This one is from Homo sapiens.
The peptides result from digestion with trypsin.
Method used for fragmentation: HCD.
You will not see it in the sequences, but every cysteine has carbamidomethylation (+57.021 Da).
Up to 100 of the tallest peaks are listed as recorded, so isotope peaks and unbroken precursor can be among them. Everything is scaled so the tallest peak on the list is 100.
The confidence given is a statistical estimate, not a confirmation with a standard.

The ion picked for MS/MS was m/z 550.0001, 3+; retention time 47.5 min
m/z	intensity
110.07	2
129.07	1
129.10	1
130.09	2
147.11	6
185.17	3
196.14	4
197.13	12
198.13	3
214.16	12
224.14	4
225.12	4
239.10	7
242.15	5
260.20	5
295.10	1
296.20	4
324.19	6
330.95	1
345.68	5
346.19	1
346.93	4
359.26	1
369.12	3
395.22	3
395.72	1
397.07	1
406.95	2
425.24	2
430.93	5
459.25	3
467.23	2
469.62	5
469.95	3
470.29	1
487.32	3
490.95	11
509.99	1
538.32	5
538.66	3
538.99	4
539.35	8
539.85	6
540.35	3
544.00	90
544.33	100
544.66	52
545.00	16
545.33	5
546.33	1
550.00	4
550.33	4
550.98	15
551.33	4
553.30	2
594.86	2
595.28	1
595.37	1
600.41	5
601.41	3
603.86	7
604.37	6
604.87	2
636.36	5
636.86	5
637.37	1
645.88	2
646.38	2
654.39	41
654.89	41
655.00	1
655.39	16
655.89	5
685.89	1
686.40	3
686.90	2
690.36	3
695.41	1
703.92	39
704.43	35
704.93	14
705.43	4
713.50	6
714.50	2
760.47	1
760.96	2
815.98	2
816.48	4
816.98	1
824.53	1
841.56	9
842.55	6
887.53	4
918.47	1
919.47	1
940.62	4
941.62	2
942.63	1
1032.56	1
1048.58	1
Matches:
  QIVTEHVQLLQVIK (99%)
Mods: none
Theoretical neutral mass: 1646.9719 Da
Mass error: +4.0 ppm
Backbone bonds with an ion: 13 of 13
Species: Homo sapiens
Assigned peaks: 147.11 is y1; 260.20 is y2; 359.26 is y3; 487.32 is y4; 600.41 is y5; 713.50 is y6; 841.56 is y7; 940.62 is y8; 539.35 is y9 2+; 603.86 is y10 2+; 654.39 is y11 2+; 703.92 is y12 2+; 469.62 is y12 3+; 760.47 is y13 2+; 242.15 is b2; 1048.58 is b9; 129.10 is y1-H2O; 130.09 is y1-NH3; 824.53 is y7-NH3; 594.86 is y10-H2O 2+; 645.88 is y11-NH3 2+; 695.41 is y12-NH3 2+; 224.14 is b2-H2O; 225.12 is b2-NH3; 324.19 is b3-NH3; 425.24 is b4-NH3; 553.30 is b5-H2O; 690.36 is b6-H2O; 345.68 is b6-H2O 2+; 395.22 is b7-H2O 2+; 918.47 is b8-NH3; 459.25 is b8-H2O 2+; 636.36 is b11-H2O 2+; 685.89 is b12-H2O 2+; 214.16 is a2; 544.00 is precursor-H2O 3+; 544.33 is precursor-NH3 3+; 550.00 is precursor 3+; 467.23 is internal-VTEH; 110.07 is immonium H; 346.19 is b6-H2O 2+ M+1; 395.72 is b7-H2O 2+ M+1; 469.95 is y12 3+ M+1; 470.29 is y12 3+ M+2; 539.85 is y9 2+ M+1; 540.35 is y9 2+ M+2; 544.66 is precursor-NH3 3+ M+1; 545.00 is precursor-NH3 3+ M+2; 545.33 is precursor-NH3 3+ M+3; 595.37 is y10-H2O 2+ M+1; 604.37 is y10 2+ M+1; 604.87 is y10 2+ M+2; 636.86 is b11-H2O 2+ M+1; 637.37 is b11-H2O 2+ M+2; 646.38 is y11-NH3 2+ M+1; 654.89 is y11 2+ M+1; 655.39 is y11 2+ M+2; 655.89 is y11 2+ M+3; 704.43 is y12 2+ M+1; 704.93 is y12 2+ M+2; 705.43 is y12 2+ M+3; 714.50 is y6 M+1; 919.47 is b8-NH3 M+1; 941.62 is y8 M+1